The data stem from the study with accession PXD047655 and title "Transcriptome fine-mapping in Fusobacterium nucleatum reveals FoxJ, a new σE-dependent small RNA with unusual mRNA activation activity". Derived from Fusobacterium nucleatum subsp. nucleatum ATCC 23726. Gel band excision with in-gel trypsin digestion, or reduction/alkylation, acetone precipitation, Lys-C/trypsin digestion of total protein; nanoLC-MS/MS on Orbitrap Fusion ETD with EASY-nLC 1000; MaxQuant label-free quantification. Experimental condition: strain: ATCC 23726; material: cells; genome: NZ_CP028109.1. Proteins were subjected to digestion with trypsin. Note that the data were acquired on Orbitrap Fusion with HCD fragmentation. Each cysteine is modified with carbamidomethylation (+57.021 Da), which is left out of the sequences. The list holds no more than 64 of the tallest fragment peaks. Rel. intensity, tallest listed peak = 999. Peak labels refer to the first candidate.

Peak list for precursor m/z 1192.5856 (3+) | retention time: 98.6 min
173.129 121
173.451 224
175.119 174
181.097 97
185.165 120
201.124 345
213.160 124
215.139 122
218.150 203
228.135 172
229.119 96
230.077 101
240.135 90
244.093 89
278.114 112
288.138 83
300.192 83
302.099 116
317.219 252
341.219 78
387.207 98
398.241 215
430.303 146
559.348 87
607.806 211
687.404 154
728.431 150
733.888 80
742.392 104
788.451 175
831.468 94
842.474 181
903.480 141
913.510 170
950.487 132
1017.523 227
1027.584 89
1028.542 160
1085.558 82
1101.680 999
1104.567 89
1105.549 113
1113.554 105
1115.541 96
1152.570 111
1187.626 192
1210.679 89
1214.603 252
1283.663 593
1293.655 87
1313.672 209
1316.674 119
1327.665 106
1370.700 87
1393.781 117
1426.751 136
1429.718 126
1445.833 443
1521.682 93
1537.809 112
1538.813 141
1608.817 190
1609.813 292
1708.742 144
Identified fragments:
218.15 y(2)
317.22 y(3)
430.30 y(4)
559.35 y(5)
687.40 y(7)
788.45 y(8)
903.48 y(9)
1017.52 y(10)
1187.63 y(12)
1316.67 y(13)
201.12 b(2)
300.19 y(3)-17
173.13 a(2)
244.09 int(AN[Deamidated]G)
302.10 int(N[Deamidated]GE)
Peptide: VTNKGTINAN[Deamidated]GEVIGM[Oxidation]VVEDNSEGLNDTGAEIVAK
Match confidence: 50%
Alternatives: VTNKGTIN[Deamidated]ANGEVIGM[Oxidation]VVEDNSEGLNDTGAEIVAK - 10%; VTN[Deamidated]KGTINANGEVIGM[Oxidation]VVEDNSEGLNDTGAEIVAK - 10%; VTNKGTINANGEVIGM[Oxidation]VVEDN[Deamidated]SEGLNDTGAEIVAK - 10%
Localization is not certain.